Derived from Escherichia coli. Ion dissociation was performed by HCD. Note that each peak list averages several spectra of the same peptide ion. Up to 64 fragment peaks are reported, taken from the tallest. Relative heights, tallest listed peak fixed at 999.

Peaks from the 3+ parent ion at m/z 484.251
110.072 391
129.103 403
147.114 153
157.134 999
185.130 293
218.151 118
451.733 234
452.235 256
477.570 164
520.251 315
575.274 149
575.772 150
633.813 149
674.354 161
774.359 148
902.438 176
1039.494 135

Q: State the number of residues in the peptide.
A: The peptide is 13 residues long.

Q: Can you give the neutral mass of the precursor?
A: It is 1449.731 Da, since (m/z − 1.00728) × 3 gives that value.

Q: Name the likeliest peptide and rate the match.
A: ALVQHNNAEQQAK (almost certain, 99%)

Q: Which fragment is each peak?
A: 110.072 [H immonium] | 129.103 [y1-H2O] | 147.114 [y1] | 157.134 [a2] | 185.130 [b2] | 218.151 [y2] | 520.251 [y9²⁺] | 575.274 [y10-H2O²⁺] | 575.772 [y10-NH3²⁺] | 633.813 [y11²⁺] | 674.354 [y6] | 902.438 [y8] | 1039.494 [y9]